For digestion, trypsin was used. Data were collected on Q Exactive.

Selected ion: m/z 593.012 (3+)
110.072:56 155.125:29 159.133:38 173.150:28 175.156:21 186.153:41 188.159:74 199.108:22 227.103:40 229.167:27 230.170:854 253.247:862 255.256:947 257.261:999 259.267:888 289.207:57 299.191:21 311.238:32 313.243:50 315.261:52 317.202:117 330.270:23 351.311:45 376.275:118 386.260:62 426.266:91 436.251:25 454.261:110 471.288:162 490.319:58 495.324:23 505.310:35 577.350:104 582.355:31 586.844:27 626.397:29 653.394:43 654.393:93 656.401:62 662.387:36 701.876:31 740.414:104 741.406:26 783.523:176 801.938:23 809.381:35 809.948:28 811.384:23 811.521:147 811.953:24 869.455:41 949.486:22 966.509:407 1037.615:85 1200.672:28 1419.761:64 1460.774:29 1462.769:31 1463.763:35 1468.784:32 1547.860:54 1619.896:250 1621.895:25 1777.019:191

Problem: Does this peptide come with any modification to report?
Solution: Yes. Mods: a TMT 6/10/11-plex tag on the N-terminus, a TMT 6/10/11-plex tag on K3 and a TMT 6/10/11-plex tag on K9.

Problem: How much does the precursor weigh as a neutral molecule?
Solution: Result 1776.014 Da; calc: (m/z − 1.00728) × 3.

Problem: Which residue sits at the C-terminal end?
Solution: Lysine, i.e. K.

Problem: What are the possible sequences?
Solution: (tmt)-SHK(tmt)PEYSNK(tmt), probability 0.99

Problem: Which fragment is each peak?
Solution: {"y1 +K(tmt)": 376.275, "y2 +N": 490.319, "y3 +S": 577.350, "y4 +Y": 740.414, "y5 +E": 869.455, "y6 +P": 966.509, "y7(2+) +K(tmt)": 662.387, "b1 +(tmt)-S": 317.202, "b2 +H": 454.261, "b3 +K(tmt)": 811.521, "b5 +PE": 1037.615, "b6 +Y": 1200.672, "y6-NH3": 949.486, "b2-H2O": 436.251, "a1": 289.207, "a2": 426.266, "a3": 783.523, "precursor": 1777.019, "Imm-H": 110.072, "tag ion": 230.170}

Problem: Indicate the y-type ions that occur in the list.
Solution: y1, y2, y3, y4, y5, y6 and y7.

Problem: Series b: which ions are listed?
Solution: b1, b2, b3, b5 and b6.

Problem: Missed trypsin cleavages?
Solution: Zero.